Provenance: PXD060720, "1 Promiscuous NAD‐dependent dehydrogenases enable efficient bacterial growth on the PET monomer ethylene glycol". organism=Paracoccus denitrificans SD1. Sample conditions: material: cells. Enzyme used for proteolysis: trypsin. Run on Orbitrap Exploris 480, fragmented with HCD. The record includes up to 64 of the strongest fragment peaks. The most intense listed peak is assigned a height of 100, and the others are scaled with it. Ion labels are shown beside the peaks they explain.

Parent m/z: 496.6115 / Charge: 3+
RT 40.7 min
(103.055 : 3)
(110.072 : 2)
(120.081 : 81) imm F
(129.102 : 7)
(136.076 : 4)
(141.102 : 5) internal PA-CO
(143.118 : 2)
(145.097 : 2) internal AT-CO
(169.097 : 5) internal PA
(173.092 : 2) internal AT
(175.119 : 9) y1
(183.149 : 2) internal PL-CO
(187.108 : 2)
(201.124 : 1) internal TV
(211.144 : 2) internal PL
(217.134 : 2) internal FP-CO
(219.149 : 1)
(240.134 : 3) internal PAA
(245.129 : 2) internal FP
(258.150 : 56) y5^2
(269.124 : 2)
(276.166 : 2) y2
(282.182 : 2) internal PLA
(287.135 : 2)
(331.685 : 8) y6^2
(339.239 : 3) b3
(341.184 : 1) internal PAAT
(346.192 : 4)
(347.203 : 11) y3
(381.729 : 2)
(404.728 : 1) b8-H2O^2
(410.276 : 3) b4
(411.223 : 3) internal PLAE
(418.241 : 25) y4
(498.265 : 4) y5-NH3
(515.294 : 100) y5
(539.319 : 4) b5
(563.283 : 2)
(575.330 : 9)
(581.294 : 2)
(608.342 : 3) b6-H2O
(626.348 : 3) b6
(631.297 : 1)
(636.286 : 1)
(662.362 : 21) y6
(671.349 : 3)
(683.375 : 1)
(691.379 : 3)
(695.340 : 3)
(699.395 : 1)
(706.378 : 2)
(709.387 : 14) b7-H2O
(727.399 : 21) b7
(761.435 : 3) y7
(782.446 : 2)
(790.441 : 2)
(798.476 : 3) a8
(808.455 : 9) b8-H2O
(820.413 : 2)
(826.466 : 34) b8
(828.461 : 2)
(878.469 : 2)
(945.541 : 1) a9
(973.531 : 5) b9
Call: KPLAESTVFPAATR
Estimated probability: 99%
Calculated monoisotopic mass: 1486.8144 Da
Mass error: -1.1 ppm
Intensity explained: 87%
Cleavages seen: 11 of 13
Source protein: Large ribosomal subunit protein uL3 (rplC, A1B027)